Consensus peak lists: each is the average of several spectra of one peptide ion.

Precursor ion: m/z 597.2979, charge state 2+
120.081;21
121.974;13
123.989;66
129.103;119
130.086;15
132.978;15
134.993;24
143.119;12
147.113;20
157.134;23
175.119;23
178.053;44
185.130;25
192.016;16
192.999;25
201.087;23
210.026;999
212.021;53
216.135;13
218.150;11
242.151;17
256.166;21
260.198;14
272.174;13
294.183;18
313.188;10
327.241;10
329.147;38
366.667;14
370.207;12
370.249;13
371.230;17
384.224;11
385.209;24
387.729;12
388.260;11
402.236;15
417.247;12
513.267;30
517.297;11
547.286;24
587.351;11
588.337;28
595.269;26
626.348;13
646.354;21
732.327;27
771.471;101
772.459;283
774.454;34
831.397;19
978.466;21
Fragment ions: {"175.12": "y_1", "272.17": "y_2", "595.27": "y_4", "732.33": "y_5", "366.67": "y_5^2", "831.40": "y_6", "978.47": "y_7", "216.14": "b_2", "120.08": "imm(F)"}
Proposed sequence: SKFVHYC(+57.02)PR
Posterior probability: 0.90
Mods: carbamidomethylation on C7 | Monoisotopic mass: 1192.5811 Da | Intensity explained: 7% | Protein match: UDP-N-acetylmuramate--L-alanyl-gamma-D-glutamyl-meso-2,6-diaminoheptandioate ligase (mpl, P37773) | Residues: 171-179 | Order not shown by the fragments: S1-K2, Y6-C7

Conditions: Sampled organism(s): Escherichia coli. Precursor fragmentation: HCD.